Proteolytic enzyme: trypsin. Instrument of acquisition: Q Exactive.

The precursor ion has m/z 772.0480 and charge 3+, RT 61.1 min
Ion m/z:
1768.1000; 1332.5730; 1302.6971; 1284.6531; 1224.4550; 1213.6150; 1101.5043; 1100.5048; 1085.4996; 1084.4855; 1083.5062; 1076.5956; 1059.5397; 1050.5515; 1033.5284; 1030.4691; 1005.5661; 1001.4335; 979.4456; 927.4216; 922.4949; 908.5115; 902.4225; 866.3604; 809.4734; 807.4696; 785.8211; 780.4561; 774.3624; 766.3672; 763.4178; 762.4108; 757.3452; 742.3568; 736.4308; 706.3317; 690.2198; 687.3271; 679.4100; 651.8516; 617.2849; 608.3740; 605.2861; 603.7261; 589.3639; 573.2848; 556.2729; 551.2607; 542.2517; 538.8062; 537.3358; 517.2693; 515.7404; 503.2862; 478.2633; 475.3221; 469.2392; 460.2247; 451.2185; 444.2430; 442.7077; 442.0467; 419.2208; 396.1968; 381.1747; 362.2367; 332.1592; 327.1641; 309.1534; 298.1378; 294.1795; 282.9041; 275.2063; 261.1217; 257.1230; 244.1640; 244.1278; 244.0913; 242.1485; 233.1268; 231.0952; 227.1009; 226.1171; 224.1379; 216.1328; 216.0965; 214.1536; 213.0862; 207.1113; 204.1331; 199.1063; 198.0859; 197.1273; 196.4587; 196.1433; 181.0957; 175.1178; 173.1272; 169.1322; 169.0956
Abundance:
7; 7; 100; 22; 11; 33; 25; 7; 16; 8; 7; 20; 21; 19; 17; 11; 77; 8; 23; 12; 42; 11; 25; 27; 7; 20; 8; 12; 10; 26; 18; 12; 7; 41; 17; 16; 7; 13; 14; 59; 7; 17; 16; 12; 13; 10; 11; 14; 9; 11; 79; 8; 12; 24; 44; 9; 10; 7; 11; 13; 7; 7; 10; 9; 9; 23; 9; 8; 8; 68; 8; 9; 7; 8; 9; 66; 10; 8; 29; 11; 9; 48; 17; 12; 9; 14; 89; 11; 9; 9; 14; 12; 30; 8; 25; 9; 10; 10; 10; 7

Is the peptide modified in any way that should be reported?
No modifications to list.

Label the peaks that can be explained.
227.1009 b2-NH3+ | 922.4949 y8+ | 1213.6150 y10+ | 766.3672 p-NH3+++ | 902.4225 b8+ | 1101.5043 b10+ | 362.2367 y3+ | 1284.6531 y11+ | 807.4696 y7+ | 1050.5515 y9+ | 1033.5284 y9-NH3+ | 226.1171 b2-H2O+ | 736.4308 y6+ | 551.2607 b10++ | 444.2430 b4+ | 589.3639 y5+ | 687.3271 b6+ | 515.7404 b9++ | 1030.4691 b9+ | 244.1278 b2+ | 573.2848 b5+ | 774.3624 b7+ | 475.3221 y4+ | 216.1328 a2+ | 542.2517 b10-H2O++ | 327.1641 b3-H2O+ | 1084.4855 b10-NH3+ | 517.2693 y9-NH3++ | 442.7077 b8-H2O++ | 275.2063 y2+ | 1083.5062 b10-H2O+

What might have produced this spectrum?
KDTVENSQQAYQDAFNISKK [very strong]
Probably mixed in: QIPEAPQTAAPPVPK (2+), giving 242.1485 b2+ | 244.1640 y2+ | 537.3358 y5+ | 608.3740 y6+ | 679.4100 y7+ | 780.4561 y8+ | 908.5115 y9+ | 1005.5661 y10+ | 1302.6971 y13+